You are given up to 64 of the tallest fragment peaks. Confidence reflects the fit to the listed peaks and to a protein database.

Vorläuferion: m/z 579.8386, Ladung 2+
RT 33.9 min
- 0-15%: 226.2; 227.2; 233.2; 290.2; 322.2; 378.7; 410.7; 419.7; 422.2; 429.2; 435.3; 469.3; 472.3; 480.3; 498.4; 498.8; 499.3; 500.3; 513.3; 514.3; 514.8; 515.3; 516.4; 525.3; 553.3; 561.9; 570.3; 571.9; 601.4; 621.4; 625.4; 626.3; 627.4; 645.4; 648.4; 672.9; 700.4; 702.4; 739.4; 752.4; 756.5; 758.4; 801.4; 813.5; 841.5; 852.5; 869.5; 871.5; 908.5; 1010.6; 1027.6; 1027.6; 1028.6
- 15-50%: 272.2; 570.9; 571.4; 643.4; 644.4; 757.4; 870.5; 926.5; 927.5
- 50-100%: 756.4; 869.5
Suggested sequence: KQSLGELIGTL, probability 99%
Modified residues: none; Intensity explained: 61%; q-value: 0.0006; Species: Homo sapiens; Measured neutral mass: 1157.663 Da
Peak identities: 233.2 y2, 272.2 y3-H2O, 290.2 y3, 429.2 a4, 498.4 y5-H2O, 514.3 b5, 570.9 parent-H2O 2+, 625.4 b6-H2O, 626.3 b6-NH3, 643.4 b6, 644.4 b6 isotope, 702.4 y7, 739.4 b7-NH3, 756.4 b7, 841.5 a8, 852.5 b8-NH3, 869.5 b8, 870.5 b8 isotope, 908.5 b9-H2O, 926.5 b9, 927.5 b9 isotope, 1010.6 b10-NH3, 1027.6 b10, 1028.6 b10 isotope

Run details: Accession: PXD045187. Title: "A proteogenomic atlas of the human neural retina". The sample derives from Homo sapiens. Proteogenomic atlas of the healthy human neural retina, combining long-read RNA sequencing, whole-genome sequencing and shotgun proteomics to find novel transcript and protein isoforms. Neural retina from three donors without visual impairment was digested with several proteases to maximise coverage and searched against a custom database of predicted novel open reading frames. Experimental condition: material: neural retina; clinical group: healthy (no visual impairment). Digestion: chymotrypsin. Data were collected on timsTOF Pro 2. Fragments were measured at unit resolution, so match them within 0.5 m/z.